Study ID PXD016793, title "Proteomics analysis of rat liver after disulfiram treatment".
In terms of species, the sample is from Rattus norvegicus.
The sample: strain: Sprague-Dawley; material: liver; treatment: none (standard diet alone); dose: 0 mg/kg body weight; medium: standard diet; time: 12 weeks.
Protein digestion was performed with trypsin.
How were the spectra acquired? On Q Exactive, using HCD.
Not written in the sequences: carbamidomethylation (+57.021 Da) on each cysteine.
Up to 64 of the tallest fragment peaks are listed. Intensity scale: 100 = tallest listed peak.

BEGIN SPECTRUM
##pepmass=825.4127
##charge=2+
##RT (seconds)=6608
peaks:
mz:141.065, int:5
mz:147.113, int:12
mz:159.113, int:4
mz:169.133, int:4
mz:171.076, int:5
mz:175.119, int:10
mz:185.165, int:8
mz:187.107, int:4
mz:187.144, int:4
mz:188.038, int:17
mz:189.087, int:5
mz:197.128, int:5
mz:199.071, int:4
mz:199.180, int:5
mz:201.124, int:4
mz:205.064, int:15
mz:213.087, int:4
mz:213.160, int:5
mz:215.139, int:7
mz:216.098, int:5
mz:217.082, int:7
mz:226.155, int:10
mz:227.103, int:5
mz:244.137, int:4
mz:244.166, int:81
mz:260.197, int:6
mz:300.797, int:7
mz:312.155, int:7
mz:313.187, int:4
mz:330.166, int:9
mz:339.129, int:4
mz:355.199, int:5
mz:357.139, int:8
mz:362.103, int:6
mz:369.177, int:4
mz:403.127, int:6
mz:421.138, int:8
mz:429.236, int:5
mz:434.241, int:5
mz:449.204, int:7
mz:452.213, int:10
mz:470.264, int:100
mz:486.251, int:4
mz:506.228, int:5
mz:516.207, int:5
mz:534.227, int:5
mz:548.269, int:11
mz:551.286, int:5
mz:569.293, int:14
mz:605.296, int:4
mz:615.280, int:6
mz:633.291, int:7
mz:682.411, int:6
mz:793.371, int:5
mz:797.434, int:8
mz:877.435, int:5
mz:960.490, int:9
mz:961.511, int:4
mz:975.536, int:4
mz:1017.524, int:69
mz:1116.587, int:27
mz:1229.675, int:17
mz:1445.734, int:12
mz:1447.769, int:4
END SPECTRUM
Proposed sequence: GM(+15.99)DTLVGYDLVPEPK (very high, 99%)
Elemental formula: C73H116N16O25S
Theoretical neutral mass: 1648.8018 Da
Precursor mass error: +5.5 ppm
Intensity explained: 78%
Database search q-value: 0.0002
Protein: Cytochrome c oxidase subunit 5A, mitochondrial (LOC100361008, A0A8I6A0L0)
Position in protein: 69-83
Taxon: Rattus norvegicus
Observed mass: 1648.811 Da
Peak annotations:
ion	m/z
b2-CH4SO	141.065
y1	147.113
int. VP-CO	169.133
int. LV-CO	185.165
int. TL-CO	187.144
int. DT-CO	189.087
int. VP	197.128
int. DT-H2O	199.071
b2	205.064
int. LV	213.160
int. TL	215.139
int. DT	217.082
y2-H2O	226.155
int. PE	227.103
y2	244.166
int. DTL-H2O	312.155
int. DTL	330.166
y3-H2O	355.199
b4-CH4SO	357.139
b4-H2O	403.127
b4	421.138
int. DTLV	429.236
int. GYDL	449.204
y4	470.264
a5	506.228
b5-H2O	516.207
b5	534.227
b6-CH4SO	569.293
a6	605.296
b6-H2O	615.280
b6	633.291
y6	682.411
y7	797.434
y8	960.490
y9	1017.524
y10	1116.587
y11	1229.675
y13	1445.734